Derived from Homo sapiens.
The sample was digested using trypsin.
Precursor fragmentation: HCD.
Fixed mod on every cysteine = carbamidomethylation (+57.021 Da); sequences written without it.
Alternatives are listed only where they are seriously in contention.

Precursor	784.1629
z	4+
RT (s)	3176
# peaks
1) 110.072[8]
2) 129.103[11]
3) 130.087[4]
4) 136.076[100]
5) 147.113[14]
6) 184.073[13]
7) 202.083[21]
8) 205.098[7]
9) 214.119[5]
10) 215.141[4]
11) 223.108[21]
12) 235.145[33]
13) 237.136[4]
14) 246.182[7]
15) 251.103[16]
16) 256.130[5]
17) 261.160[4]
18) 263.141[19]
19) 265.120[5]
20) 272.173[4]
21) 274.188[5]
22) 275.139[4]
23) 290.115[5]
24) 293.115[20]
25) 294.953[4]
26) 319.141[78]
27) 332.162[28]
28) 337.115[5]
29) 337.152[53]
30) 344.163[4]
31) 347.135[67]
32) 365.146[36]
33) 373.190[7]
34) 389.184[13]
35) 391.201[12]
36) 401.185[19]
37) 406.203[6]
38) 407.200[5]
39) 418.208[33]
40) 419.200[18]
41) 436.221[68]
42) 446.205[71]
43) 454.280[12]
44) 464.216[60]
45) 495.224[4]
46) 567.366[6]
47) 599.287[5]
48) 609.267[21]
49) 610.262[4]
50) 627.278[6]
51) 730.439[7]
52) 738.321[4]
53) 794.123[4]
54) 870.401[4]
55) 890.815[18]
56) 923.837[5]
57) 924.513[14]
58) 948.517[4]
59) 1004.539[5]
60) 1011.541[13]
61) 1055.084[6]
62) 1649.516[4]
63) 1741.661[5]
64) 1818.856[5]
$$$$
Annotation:
- 147.113: y1 +K
- 246.182: y2 +V
- 454.280: y4 +AH
- 567.366: y5 +I
- 924.513: y8 +GHY
- 1011.541: y9 +S
- 1004.539: y18++
- 890.815: y24+++
- 923.837: y25+++ +V
- 202.083: b3 +GGS
- 365.146: b4 +Y
- 464.216: b5 +V
- 627.278: b6 +Y
- 129.103: y1-H2O
- 130.087: y1-NH3
- 184.073: b3-H2O
- 347.135: b4-H2O
- 446.205: b5-H2O
- 609.267: b6-H2O
- 738.321: b7-H2O
- 337.152: a4
- 436.221: a5
- 599.287: a6
- 223.108: int. SY-CO
- 235.145: int. YV-CO
- 237.136: int. HV
- 251.103: int. SY
- 263.141: int. YV
- 265.120: int. YE-CO
- 293.115: int. YE
- 110.072: imm H
- 136.076: imm Y
Best match: GGSYVYELSAVLIHRGVSAYSGHYIAHVK
Probability: 90%
Protein match: Ubiquitin carboxyl-terminal hydrolase 48 (USP48, Q86UV5)
Position in protein: 331-359
Order not shown by the fragments: G1-S3, E7-V11, L12-Y20, G22-Y24, A26-H27